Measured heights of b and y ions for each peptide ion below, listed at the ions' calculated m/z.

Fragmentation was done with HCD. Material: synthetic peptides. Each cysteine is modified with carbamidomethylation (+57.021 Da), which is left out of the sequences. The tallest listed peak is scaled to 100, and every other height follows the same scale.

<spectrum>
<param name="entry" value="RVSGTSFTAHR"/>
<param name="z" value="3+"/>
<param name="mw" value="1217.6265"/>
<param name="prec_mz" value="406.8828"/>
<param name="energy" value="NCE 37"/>
<mz>156.593 175.119 192.111 242.635 256.177 312.178 343.209 383.215 400.230 484.263 501.278 588.310 631.331 718.363 735.378</mz>
<intensity>8.3 78.3 8.3 5.0 10.0 31.7 11.7 63.3 33.3 100.0 21.7 53.3 26.7 11.7 6.7</intensity>
<ion>"y2^2" "y1" "y3^2" "y4^2" "b2" "y2" "b3" "y3" "b4" "y4" "b5" "b6" "y5" "y6" "b7"</ion>
</spectrum>

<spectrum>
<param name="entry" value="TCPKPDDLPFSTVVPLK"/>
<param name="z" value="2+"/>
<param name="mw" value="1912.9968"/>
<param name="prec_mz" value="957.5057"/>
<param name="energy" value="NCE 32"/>
<mz>147.113 260.197 262.086 357.250 359.138 456.318 464.216 487.233 512.742 555.386 584.286 586.276 629.792 656.434 680.316 699.313 714.393 743.466 778.440 814.340 826.967 906.982 927.424 987.587 1100.671 1171.545 1215.698 1258.577 1330.725 1359.625 1427.778 1458.693 1555.873 1557.762 1652.926</mz>
<intensity>16.0 9.0 24.0 100.0 2.0 16.0 1.0 2.0 12.0 3.0 1.0 8.0 2.0 3.0 2.0 2.0 10.0 3.0 5.0 5.0 22.0 3.0 18.0 21.0 8.0 3.0 4.0 2.0 3.0 2.0 50.0 5.0 2.0 13.0 8.0</intensity>
<ion>"y1" "y2" "b2" "y3" "b3" "y4" "b8^2" "b4" "b9^2" "y5" "b5" "b10^2" "b11^2" "y6" "b12^2" "b6" "y13^2" "y7" "y14^2" "b7" "y15^2" "y16^2" "b8" "y9" "y10" "b10" "y11" "b11" "y12" "b12" "y13" "b13" "y14" "b14" "y15"</ion>
</spectrum>

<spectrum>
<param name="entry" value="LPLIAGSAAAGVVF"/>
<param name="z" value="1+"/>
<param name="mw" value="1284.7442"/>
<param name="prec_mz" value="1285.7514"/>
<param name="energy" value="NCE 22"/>
<mz>324.228 437.312 508.349 565.371 652.403 723.440 778.409 794.477 849.446 865.514 922.536 962.531 1021.604 1120.672</mz>
<intensity>2.0 1.0 5.0 2.0 4.0 15.0 4.0 27.0 4.0 41.0 23.0 2.0 100.0 68.0</intensity>
<ion>"b3" "b4" "b5" "b6" "b7" "b8" "y9" "b9" "y10" "b10" "b11" "y11" "b12" "b13"</ion>
</spectrum>